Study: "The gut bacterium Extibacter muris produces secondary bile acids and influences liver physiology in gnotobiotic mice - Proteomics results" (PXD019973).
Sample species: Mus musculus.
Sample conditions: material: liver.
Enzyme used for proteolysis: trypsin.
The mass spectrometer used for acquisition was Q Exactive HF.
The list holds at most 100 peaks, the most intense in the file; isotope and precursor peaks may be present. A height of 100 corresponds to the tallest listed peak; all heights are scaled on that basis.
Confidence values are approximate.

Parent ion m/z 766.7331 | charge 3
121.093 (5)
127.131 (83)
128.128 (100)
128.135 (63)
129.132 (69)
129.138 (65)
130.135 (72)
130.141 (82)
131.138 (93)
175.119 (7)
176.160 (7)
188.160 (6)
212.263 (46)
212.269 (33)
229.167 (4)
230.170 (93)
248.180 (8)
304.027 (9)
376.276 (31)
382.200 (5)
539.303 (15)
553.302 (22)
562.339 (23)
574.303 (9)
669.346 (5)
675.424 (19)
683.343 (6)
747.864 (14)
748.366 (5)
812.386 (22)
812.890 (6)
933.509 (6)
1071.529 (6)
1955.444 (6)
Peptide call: [TMT6plex]-MEK[TMT6plex]EEMEEELGEK[TMT6plex]
P(correct): 99%
Modified residues: a TMT 6/10/11-plex tag on the N-terminus, a TMT 6/10/11-plex tag on K3 and a TMT 6/10/11-plex tag on K13
Error: +1.5 ppm
Cleavages seen: 6 of 12
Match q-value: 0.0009
Source protein: Cingulin (Cgn, P59242)
Position in protein: 582-594
Taxon: Mus musculus
Measured neutral mass: 2297.177 Da
Order not shown by the fragments: M1-E5, M6-E7, G11-E12
Peak assignments: reporter (127.131), reporter (128.128), reporter (128.135), reporter (129.132), reporter (129.138), reporter (130.135), reporter (130.141), reporter (131.138), whole tag (230.170), y1 (376.276), b5^2+ (553.302), y3 (562.339), y4 (675.424), b7^2+ (683.343), b8^2+ (747.864), b8^2+ iso1 (748.366), b9^2+ (812.386), b9^2+ iso1 (812.890), y6 (933.509)